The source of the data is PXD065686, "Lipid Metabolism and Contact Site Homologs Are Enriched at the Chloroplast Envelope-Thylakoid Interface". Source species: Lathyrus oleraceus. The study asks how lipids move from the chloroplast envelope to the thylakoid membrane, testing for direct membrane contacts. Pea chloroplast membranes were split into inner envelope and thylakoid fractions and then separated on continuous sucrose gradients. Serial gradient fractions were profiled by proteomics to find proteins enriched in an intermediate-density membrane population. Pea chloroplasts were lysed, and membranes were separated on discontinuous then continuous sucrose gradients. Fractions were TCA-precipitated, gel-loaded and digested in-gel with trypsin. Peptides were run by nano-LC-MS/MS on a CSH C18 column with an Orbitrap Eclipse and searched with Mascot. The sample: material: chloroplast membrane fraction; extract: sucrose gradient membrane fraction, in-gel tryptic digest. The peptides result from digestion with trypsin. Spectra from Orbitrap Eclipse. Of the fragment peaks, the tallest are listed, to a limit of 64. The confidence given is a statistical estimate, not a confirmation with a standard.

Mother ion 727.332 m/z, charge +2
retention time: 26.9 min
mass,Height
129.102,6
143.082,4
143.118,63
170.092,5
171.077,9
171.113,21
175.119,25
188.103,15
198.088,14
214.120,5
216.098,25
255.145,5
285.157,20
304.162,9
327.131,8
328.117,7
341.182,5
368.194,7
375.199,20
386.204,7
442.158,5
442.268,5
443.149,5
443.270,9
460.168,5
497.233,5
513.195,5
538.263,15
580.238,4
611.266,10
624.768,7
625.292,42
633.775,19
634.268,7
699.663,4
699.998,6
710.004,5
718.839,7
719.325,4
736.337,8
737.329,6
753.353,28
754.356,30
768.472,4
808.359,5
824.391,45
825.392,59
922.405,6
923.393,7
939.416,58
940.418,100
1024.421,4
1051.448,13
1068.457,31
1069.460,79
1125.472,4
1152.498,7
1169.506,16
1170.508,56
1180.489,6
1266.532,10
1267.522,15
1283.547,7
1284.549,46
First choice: AVNTEDAQSYAER
Confidence: 0.99
Modified residues: none | Molecular formula: C59H92N18O25 | Monoisotopic mass: 1452.6481 Da | Bond coverage: 11 of 12 | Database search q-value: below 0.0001 | Precursor neutral mass: 1452.649 Da | Order not fixed by the main ion series: A1-V2
Peak assignments:
mz,ion
175.119,y1
304.162,y2
375.199,y3
538.263,y4
625.292,y5
753.353,y6
824.391,y7
939.416,y8
1068.457,y9
1169.506,y10
1283.547,y11
171.113,b2
285.157,b3
386.204,b4
1266.532,y11-NH3
368.194,b4-H2O
497.233,b5-H2O
143.118,a2
188.103,int(NT-CO)
198.088,int(NT-H2O)
214.120,int(VN)
216.098,int(NT)
460.168,int(NTED)